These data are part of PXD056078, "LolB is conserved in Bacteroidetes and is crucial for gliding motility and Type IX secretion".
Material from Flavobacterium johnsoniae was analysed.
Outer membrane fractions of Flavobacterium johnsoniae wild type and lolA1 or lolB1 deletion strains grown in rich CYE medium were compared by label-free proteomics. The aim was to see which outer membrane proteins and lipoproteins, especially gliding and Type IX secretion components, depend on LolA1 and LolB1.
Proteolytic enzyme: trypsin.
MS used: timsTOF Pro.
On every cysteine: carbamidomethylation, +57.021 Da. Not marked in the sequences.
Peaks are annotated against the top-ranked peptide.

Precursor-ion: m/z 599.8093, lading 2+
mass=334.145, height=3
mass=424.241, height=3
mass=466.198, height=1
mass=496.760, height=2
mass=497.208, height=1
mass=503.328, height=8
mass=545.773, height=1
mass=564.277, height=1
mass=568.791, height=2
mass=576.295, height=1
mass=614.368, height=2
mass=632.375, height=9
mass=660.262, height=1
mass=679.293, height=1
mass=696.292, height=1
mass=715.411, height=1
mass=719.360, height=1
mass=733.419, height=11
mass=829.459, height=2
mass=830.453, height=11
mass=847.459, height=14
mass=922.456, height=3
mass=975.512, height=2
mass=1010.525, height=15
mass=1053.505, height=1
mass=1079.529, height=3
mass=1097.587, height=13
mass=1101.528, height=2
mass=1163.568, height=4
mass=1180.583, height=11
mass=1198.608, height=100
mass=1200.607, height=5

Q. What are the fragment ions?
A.
- b3-H2O, 334.145
- y7(2+), 424.241
- b4, 466.198
- y8-H2O(2+), 496.760
- y4, 503.328
- y5-H2O, 614.368
- y5, 632.375
- b6, 696.292
- y6-H2O, 715.411
- y6, 733.419
- y7-H2O, 829.459
- y7-NH3, 830.453
- y7, 847.459
- y8, 1010.525
- y9-H2O, 1079.529
- prec, 1198.608

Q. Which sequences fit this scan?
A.
- TSYNTELSRK | 99%

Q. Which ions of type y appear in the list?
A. y4, y5, y6, y7 and y8.